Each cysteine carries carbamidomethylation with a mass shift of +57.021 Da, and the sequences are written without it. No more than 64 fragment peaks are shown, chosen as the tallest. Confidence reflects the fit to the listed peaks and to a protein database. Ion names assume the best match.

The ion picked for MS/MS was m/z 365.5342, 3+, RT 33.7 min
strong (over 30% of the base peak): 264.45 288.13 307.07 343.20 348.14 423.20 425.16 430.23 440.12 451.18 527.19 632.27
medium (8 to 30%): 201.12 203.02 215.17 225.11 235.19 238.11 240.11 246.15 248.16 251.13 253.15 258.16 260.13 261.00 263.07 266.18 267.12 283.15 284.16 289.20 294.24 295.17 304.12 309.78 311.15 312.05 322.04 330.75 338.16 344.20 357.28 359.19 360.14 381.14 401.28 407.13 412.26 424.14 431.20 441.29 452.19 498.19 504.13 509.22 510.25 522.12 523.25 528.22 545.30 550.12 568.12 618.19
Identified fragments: y2 at 246.15, y3 at 343.20, y4 at 430.23, y5 at 527.19, y5^2 at 264.45, b2 at 311.15, b8^2 at 425.16, b4-H2O at 451.18, a2 at 283.15, b3 or y4-H2O at 412.26
Match: YFTGVPSPVK (confidence 99%)
Modifications: none
Chemical formula: C53H79N11O14
Order taken from the database: Y1-F2, T3-V5, V9-K10

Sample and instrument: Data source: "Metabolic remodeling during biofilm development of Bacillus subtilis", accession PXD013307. Source organism: Bacillus subtilis subsp. subtilis NCIB 3610 = ATCC 6051 = DSM 10. The digest was prepared with trypsin. Fragmentation technique: HCD. Fragments were measured at unit resolution, so match them within 0.5 m/z.